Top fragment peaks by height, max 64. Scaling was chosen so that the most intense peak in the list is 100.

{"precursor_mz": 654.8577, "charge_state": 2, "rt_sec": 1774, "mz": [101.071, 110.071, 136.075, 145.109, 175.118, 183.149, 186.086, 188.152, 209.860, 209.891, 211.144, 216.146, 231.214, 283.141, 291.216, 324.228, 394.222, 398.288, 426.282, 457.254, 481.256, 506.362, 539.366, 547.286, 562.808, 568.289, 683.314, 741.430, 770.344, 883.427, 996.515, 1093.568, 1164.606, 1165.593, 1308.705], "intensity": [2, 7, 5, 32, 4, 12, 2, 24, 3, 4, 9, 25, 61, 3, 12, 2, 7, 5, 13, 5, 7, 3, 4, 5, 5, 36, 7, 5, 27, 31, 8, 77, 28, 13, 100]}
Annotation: 145.109 = cleaved tag; 183.149 = int. PI-28; 188.152 = a1; 211.144 = int. PI; 216.146 = b1; 291.216 = y1; 324.228 = int. PIL; 394.222 = y2; 398.288 = a3; 426.282 = b3; 481.256 = y3; 539.366 = b4; 547.286 = y9^2; 568.289 = y4; 683.314 = y5; 741.430 = b6; 770.344 = y6; 883.427 = y7; 996.515 = y8; 1093.568 = y9; 1308.705 = prec
Possible identities:
* (itraq4)-APILSDSSCK(itraq4)	confident, 99%
Calculated monoisotopic mass: 1307.6999 Da
Error: +0.7 ppm
Explained intensity: 75%
Backbone bonds with an ion: 9 of 9
Protein: Serine protease 1 (PRSS1, P00760)
Location: 163-172
Protein's organism: Bos taurus
Residues the ladder does not order: none

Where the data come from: Species in the dataset: Triticum aestivum and Triticum turgidum subsp. durum. Amylase/trypsin inhibitors (ATIs) were silenced in common wheat (Bobwhite, by RNAi) and durum wheat (Svevo, by CRISPR-Cas9 editing), and controls and silenced lines were compared by several LC-MS/MS quantitation approaches. In this iTRAQ dataset each durum or common wheat repetition combined the control cultivar (two channels) and one silenced line (two channels) in a 4-plex, fractionated into 12 high-pH fractions. Sample conditions: material: wholemeal flour (grain); extract: total extractable protein (50% 1-propanol, Tris-HCl, DTT), tryptic peptides; itraq mix: control cultivar (114, 116) and ATI-silenced line (115, 117). Protease: trypsin. Instrument of acquisition: Q Exactive HF.